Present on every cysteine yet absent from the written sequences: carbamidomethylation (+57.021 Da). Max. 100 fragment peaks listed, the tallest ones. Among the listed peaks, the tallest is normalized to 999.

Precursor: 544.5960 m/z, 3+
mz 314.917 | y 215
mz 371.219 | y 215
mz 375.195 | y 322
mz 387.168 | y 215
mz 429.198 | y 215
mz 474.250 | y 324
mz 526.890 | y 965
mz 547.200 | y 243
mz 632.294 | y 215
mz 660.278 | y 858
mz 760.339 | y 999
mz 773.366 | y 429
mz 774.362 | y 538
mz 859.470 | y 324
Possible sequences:
* DRDCLIVGGGDVAER | 0.90
PTMs: only the fixed ones
Formula: C65H110N22O25S
Calculated mass: 1630.7733 Da
Precursor mass error: -4.4 ppm
Species: Escherichia coli
Measured neutral mass: 1630.766 Da
What each peak is:
y3	375.195
b3	387.168
b4	547.200
b5	660.278
b6	773.366

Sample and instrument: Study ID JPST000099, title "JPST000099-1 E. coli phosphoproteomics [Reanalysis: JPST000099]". The sample comes from Escherichia coli. The sample: extract: phosphopeptide enrichment. The protease here was trypsin. Data were collected on TripleTOF 5600.